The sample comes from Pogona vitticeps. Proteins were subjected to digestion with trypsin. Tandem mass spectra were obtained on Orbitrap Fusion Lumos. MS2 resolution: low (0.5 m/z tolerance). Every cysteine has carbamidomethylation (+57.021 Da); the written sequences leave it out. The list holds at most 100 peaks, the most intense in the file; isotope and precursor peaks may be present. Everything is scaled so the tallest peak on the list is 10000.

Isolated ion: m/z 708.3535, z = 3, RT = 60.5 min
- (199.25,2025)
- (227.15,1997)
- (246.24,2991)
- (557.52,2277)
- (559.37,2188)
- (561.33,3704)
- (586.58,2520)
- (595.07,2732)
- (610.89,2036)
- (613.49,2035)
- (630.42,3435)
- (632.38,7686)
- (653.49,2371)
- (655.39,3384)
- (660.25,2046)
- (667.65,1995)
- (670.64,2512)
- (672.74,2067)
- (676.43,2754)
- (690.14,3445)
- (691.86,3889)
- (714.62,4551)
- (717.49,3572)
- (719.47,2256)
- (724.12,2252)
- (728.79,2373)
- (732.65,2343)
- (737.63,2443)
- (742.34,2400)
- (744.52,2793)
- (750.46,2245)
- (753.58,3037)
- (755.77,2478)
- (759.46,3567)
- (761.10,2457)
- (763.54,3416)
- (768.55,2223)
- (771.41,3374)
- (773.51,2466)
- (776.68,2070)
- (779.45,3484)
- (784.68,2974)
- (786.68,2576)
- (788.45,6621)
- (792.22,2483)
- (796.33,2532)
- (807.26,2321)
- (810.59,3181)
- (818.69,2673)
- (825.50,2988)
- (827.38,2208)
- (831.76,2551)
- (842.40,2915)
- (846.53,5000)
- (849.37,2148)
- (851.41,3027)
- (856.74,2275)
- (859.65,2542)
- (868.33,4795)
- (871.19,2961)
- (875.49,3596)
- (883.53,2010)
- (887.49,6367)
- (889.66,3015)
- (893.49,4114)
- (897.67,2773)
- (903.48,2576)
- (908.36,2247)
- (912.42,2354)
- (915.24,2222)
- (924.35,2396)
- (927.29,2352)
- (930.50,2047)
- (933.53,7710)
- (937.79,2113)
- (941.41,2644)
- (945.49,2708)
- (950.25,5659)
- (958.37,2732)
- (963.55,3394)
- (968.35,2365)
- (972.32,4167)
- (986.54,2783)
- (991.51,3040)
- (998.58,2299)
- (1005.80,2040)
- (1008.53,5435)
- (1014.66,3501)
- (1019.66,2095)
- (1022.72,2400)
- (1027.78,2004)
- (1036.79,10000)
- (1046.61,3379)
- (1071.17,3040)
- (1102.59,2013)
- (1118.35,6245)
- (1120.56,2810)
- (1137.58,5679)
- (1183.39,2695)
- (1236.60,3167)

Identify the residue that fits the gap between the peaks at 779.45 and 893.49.
The gap equals 114.04 and corresponds to asparagine (N), which has a residue mass of 114.04.

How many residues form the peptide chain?
A total of 19 residues.

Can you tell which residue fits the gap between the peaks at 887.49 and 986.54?
Observed 99.05, residue mass 99.07, matched to valine (V).

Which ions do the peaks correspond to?
246.24 y2 +AR, 561.33 y5 +SID, 632.38 y6 +A, 779.45 y7 +F, 893.49 y8 +N, 1008.53 y9 +D, 1137.58 y10 +E, 1236.60 y11 +V, 717.49 b6, 788.45 b7 +A, 887.49 b8 +V, 986.54 b9 +V, 825.50 b15++, 1120.56 y10-NH3, 771.41 b7-NH3, 930.50 b17-H2O++

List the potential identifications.
TMKENLAVVEDNFASIDAR
Probability correct: 99%
Next best: none found

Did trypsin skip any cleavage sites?
1, namely after K3.

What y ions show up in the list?
y2, y5, y6, y7, y8, y9, y10 and y11.